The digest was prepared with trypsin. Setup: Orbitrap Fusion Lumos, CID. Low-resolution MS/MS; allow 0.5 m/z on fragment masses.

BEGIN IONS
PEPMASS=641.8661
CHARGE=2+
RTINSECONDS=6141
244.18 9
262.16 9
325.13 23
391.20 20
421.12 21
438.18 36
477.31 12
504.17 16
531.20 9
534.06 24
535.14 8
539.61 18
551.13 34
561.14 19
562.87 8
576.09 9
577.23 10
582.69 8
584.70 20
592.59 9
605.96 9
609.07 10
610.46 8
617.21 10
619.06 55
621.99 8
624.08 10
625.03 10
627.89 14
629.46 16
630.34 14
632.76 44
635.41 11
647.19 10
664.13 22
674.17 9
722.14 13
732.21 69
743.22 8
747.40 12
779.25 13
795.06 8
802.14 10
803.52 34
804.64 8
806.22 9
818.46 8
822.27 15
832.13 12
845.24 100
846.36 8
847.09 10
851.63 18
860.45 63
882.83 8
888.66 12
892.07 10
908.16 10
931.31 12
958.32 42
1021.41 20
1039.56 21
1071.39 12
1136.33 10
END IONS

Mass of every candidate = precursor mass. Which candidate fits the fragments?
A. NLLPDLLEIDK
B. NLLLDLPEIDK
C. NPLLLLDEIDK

NPLLLLDEIDK, choice C.

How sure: very high, 99%
Assignments: y4 at 504.17, y5 at 619.06, y6 at 732.21, y7 at 845.24, y8 at 958.32, y9 at 1071.39, y10(2+) at 584.70, b3 at 325.13, b4 at 438.18, b5 at 551.13, b6 at 664.13, b7 at 779.25, b9 at 1021.41, b10 at 1136.33, b4-NH3 at 421.12, b5-NH3 at 534.06, b6-NH3 at 647.19, parent-H2O(2+) at 632.76, b5-NH3 M+1 at 535.14, y7 M+1 at 846.36